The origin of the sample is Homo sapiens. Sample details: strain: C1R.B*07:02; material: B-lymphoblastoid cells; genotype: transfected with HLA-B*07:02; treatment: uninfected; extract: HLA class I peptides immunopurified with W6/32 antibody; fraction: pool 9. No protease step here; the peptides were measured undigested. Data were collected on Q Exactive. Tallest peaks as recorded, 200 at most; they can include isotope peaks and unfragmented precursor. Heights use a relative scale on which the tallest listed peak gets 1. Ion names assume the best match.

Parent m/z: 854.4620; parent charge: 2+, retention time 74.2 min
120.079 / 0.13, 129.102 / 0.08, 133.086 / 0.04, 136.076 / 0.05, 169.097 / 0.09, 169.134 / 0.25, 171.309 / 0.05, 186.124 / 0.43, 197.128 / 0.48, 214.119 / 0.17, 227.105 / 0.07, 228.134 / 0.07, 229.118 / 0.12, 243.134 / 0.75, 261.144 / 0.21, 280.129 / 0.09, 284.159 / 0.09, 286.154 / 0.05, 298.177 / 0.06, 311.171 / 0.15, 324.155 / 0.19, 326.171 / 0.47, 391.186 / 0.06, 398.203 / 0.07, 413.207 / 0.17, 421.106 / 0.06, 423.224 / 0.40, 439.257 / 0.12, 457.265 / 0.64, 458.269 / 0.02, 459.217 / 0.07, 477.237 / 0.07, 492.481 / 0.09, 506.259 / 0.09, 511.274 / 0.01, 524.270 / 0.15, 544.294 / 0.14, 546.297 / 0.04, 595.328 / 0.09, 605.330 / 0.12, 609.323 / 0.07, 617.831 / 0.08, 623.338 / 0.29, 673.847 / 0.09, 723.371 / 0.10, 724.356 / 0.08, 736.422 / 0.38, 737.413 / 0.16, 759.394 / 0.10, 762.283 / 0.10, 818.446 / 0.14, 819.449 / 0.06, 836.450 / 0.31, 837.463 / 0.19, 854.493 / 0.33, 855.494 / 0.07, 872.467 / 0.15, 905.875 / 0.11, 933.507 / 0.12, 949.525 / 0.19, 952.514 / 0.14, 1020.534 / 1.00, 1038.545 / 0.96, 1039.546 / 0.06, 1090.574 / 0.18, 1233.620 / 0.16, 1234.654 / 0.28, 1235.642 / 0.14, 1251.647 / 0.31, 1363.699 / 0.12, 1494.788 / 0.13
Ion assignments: y2 at 261.14 | y4 at 457.27 | y5 at 544.29 | y7 at 759.39 | y8 at 872.47 | y14 at 1494.79 | b2 at 214.12 | b3 at 311.17 | b8 at 836.45 | b9 at 949.53 | b12 at 1251.65 | y2-H2O at 243.13 | y4-H2O at 439.26 | b8-H2O at 818.45 | b12-H2O at 1233.62 | b12-NH3 at 1234.65 | a2 at 186.12 | int(SPV) at 284.16 | int(PPE) at 324.16 | int(PEV) at 326.17 | int(NSPV) at 398.20 | int(VPPE) at 423.22 | int(PPEVT) at 524.27 | int(PPEVTV) at 623.34 | y4 13C at 458.27 | b8-H2O 13C at 819.45
Top candidate: NVPPEVTVLTNSPVEL
Estimated confidence: fairly confident, 90%
Modifications: none; Error: +0.2 ppm; Explained intensity: 47%; Cleavages seen: 7 of 15; Protein: HLA class II histocompatibility antigen, DR alpha chain (HLA-DRA, P01903); Residues: 109-124; Protein's organism: Homo sapiens; Measured neutral mass: 1706.909 Da; Residues whose order the peaks leave open: N1-V2, P4-V8, T10-N11, P13-V14, E15-L16